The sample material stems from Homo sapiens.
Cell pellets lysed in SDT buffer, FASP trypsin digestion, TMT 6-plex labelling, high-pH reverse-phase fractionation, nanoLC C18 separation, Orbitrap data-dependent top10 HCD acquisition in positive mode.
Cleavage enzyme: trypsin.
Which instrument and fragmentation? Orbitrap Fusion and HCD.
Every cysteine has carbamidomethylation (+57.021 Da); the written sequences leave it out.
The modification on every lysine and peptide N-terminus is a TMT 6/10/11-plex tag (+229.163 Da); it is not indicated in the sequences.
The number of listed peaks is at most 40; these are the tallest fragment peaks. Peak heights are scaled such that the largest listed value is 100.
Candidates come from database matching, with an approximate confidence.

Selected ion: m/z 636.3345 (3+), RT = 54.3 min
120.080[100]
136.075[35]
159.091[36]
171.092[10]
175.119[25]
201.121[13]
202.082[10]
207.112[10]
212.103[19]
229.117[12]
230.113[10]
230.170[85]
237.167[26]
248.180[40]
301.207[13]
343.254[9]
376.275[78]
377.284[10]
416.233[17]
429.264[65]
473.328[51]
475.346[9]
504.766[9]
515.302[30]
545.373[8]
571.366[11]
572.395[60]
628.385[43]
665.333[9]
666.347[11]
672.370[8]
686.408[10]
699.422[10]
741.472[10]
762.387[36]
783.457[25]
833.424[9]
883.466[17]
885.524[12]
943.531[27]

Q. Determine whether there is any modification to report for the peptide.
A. The answer is no.

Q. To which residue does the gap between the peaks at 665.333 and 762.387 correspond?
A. The peaks are 97.054 apart, matching proline (P) with residue mass 97.053.

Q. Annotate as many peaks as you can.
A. 175.119 = y1 +R, 665.333 = y6, 762.387 = y7 +P, 833.424 = y8 +A, 301.207 = b1 +A, 416.233 = b2 +D, 515.302 = b3 +V, 628.385 = b4 +I, 741.472 = b5 +L, 943.531 = b7 +SD, 212.103 = int ATG-H2O, 230.113 = int ATG, 120.080 = immonium F, 230.170 = cleaved tag

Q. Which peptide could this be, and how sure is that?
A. ADVILSDMAPNATGFR
Est. probability: 99%

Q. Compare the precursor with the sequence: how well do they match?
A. Using the theoretical m/z of 636.3347, one obtains an error of -0.2 ppm.

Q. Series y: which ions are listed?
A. y1, y6, y7 and y8.

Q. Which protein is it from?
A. rRNA methyltransferase 2, mitochondrial (MRM2, Q9UI43), residues 148 to 163.

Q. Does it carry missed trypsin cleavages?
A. Missed cleavages: none.